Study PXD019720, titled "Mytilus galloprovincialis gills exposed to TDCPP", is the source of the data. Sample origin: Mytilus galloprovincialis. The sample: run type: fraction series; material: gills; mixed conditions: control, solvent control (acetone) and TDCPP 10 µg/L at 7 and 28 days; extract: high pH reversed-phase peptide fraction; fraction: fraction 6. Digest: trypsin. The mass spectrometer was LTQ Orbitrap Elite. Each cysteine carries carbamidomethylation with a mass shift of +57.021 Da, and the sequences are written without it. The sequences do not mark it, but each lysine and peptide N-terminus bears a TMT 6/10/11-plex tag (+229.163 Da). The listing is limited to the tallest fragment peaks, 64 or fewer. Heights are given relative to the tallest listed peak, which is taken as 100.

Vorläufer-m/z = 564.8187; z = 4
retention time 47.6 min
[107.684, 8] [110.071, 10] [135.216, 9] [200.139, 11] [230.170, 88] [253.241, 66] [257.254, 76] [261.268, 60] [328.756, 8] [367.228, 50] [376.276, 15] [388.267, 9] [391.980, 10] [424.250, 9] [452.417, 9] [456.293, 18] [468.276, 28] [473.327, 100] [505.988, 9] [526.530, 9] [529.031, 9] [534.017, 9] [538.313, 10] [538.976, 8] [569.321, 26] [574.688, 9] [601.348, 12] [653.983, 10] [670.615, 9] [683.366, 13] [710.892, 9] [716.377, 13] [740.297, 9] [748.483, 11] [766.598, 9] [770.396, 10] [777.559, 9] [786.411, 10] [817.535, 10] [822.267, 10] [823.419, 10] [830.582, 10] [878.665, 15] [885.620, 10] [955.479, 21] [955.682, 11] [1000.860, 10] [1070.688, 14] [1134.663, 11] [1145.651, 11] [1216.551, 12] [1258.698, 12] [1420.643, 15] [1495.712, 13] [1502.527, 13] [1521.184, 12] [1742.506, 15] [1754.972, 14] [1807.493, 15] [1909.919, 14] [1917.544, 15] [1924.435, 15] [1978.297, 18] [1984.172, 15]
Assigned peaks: 110.07 = imm. H; 230.17 = whole tag; 367.23 = b1; 376.28 = y1; 468.28 = b2; 473.33 = y2; 569.32 = b3; 601.35 = ENK internal; 683.37 = b4; 716.38 = DENK internal; 770.40 = b5; 823.42 = b6-H2O; 830.58 = y3; 955.48 = b7
Match: HTTNSANLDENKPK
Probability: 99%
Modifications: only the fixed ones | Elemental formula: C88[13C]12H165N24[15N]3O31 | Calculated monoisotopic mass: 2255.2478 Da | Error: -1.0 ppm | Backbone bonds with an ion: 9 of 13 | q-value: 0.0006 | Protein: Mitochondria-eating protein (MGAL_10B062351, A0A8B6E895)